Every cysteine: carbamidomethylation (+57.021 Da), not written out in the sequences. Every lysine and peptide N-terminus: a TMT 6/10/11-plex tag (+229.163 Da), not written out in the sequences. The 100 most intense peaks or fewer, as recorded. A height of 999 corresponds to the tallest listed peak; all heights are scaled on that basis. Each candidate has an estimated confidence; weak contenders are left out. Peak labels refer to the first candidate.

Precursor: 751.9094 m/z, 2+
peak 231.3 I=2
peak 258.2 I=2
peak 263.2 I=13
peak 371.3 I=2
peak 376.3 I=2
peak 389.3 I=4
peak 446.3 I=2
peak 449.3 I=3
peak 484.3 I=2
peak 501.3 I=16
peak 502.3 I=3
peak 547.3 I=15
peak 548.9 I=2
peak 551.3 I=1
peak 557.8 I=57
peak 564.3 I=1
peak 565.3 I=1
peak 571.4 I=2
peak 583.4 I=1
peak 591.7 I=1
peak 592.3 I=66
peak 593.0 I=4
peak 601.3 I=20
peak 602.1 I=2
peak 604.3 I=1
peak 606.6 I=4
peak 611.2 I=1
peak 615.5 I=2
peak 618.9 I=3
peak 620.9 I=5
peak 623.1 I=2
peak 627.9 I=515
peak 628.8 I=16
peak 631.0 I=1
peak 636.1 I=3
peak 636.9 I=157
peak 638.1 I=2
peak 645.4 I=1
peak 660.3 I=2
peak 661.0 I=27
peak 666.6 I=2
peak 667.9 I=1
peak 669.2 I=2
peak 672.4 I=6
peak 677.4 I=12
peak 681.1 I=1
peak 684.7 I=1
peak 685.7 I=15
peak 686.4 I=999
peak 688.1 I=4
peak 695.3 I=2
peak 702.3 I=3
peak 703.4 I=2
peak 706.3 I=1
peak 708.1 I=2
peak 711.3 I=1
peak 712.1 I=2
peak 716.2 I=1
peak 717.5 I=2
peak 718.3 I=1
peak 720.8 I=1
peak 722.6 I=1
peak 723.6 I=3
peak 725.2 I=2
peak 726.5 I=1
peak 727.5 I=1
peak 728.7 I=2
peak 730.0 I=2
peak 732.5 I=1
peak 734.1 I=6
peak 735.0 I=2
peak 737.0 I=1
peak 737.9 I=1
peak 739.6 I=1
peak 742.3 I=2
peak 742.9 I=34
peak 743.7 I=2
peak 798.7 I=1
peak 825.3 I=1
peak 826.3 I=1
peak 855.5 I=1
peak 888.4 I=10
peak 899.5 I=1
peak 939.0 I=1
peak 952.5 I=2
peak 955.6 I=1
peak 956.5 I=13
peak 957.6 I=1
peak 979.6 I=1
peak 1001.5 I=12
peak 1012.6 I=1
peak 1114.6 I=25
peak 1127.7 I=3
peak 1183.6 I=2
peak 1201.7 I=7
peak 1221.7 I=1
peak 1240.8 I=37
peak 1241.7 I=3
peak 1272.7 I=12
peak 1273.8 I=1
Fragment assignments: 1114.6 is b8; 636.9 is b10²⁺; 742.9 is prec-H2O²⁺
Possible sequences:
#1 DTTPDELLSAVL (90%)
PTMs: only the fixed ones
Error: -2.4 ppm
Bond coverage: 2 of 11
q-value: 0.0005
Measured neutral mass: 1501.804 Da
Peptide ends: one end was not made by the enzyme
Residues the ladder does not order: D1-L8, S9-A10, V11-L12

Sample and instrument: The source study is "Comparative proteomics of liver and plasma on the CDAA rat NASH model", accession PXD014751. Sample: Rattus norvegicus. Conditions of this sample: strain: Han Wistar (RjHan:WI); time: 12 weeks on diet; diet: CDAA and CSAA animals mixed in one TMT plex. The protein sample was treated with trypsin for digestion. Run on Orbitrap Fusion Lumos, fragmented with CID. The fragment scans are low resolution (about ±0.5 m/z).